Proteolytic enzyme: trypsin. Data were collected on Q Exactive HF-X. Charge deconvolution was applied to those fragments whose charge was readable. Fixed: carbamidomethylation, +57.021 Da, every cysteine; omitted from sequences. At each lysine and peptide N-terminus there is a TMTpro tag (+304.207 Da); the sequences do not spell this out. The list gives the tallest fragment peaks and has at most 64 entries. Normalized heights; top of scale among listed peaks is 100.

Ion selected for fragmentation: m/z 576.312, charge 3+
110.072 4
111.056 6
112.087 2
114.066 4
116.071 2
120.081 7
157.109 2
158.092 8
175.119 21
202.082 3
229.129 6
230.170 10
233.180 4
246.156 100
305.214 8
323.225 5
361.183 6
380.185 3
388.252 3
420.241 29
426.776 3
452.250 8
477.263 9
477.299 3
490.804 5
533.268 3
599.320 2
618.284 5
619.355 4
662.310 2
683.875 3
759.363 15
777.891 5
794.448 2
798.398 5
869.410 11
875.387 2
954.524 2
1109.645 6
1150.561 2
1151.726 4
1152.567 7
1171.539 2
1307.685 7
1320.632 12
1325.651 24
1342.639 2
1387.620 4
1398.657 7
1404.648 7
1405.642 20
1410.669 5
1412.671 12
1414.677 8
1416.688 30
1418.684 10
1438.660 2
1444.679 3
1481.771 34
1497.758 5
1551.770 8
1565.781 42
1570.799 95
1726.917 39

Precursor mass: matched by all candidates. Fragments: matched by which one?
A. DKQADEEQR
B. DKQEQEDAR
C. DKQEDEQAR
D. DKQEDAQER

B, namely DKQEQEDAR. Matched b and y ion counts: 6 for A, 13 for B, 10 for C and 8 for D.

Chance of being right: 0.99
Interpreted peaks:
175.119	y1 +R
246.156	y2 +A
361.183	y3 +D
618.284	y5 +QE
875.387	y7 +QE
1307.685	y8 +K
420.241	b1 +D
426.776	b2++ +K
490.804	b3++ +Q
1109.645	b4 +E
619.355	b5++ +Q
683.875	b6++ +E
1481.771	b7 +D
157.109	y1-H2O
158.092	y1-NH3
229.129	y2-NH3
1726.917	parent
112.087	imm. R-NH3
305.214	tag ion